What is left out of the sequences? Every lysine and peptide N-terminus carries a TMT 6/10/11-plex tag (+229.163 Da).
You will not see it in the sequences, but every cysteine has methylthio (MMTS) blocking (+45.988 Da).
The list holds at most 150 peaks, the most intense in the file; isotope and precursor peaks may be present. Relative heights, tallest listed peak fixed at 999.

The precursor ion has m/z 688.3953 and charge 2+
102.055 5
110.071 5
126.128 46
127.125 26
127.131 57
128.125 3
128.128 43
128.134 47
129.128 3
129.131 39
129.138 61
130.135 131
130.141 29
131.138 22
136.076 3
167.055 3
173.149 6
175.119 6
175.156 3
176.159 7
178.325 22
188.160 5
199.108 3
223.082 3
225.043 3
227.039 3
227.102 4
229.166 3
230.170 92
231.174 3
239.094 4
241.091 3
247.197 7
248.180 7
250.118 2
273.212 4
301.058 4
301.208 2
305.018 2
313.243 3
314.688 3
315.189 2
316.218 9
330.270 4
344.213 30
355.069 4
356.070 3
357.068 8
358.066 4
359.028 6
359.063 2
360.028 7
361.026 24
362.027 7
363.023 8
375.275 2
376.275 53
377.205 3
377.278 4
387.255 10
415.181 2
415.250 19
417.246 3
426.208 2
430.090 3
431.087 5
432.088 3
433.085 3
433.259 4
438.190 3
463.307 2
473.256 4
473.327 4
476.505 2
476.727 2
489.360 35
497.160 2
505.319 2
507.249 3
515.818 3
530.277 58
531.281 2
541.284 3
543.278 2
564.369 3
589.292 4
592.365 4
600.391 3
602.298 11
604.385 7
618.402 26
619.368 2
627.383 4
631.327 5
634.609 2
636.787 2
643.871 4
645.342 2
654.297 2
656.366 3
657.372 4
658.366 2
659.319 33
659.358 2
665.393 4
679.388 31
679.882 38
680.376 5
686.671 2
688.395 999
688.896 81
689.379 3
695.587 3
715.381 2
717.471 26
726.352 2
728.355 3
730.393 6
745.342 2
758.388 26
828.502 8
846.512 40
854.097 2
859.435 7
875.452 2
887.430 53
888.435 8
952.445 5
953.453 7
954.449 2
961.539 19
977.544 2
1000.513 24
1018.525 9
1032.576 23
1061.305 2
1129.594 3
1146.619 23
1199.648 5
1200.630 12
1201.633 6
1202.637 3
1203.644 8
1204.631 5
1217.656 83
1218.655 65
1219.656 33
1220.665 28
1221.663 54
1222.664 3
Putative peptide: NADEVELK
Est. probability: 99%
Modifications: only the fixed ones
Mass error: +0.0 ppm
Share of listed intensity explained: 76%
Measured neutral mass: 1374.776 Da
Residues the ladder does not order: none
Peaks accounted for:
| m/z | ion |
|---|---|
| 376.275 | y1 +K |
| 489.360 | y2 +L |
| 618.402 | y3 +E |
| 717.471 | y4 +V |
| 846.512 | y5 +E |
| 961.539 | y6 +D |
| 1032.576 | y7 +A |
| 344.213 | b1 +N |
| 415.250 | b2 +A |
| 530.277 | b3 +D |
| 659.319 | b4 +E |
| 758.388 | b5 +V |
| 887.430 | b6 +E |
| 1000.513 | b7 +L |
| 600.391 | y3-H2O |
| 828.502 | y5-H2O |
| 316.218 | a1 |
| 387.255 | a2 |
| 631.327 | a4 |
| 730.393 | a5 |
| 859.435 | a6 |
| 679.388 | prec-H2O^2 |
| 679.882 | prec-NH3^2 |
| 688.395 | prec^2 |
| 415.181 | int(ADEV) |
| 102.055 | imm E |
| 230.170 | whole tag |
| 126.128 | tag reporter |
| 127.125 | tag reporter |
| 127.131 | tag reporter |
| 128.125 | tag reporter |
| 128.128 | tag reporter |
| 128.134 | tag reporter |
| 129.128 | tag reporter |
| 129.131 | tag reporter |
| 129.138 | tag reporter |
| 130.135 | tag reporter |
| 130.141 | tag reporter |
| 131.138 | tag reporter |
| 231.174 | whole tag iso1 |
| 377.278 | y1 iso1 |
| 531.281 | b3 iso1 |
| 688.896 | prec^2 iso1 |
| 888.435 | b6 iso1 |

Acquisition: The material is from Mus musculus. The study asks how the natural compound Corylin delays aging in mice, using proteome, phosphoproteome and lysine acetylome profiling of quadriceps, kidney and liver from male and female mice. Young, aged, and aged Corylin-treated mice are compared, with samples multiplexed by TMT 10-plex labeling alongside a pooled reference channel. These runs are the phosphoproteome part. Experimental condition: strain: C57BL/6J; material: quadriceps muscle; extract: TiO2 phosphopeptide enrichment (acetyl-lysine flow-through); sex: female; mixed groups: young, aged, aged + Corylin, pooled reference. The proteins underwent trypsin digestion. The peptides were measured on Orbitrap Fusion Lumos.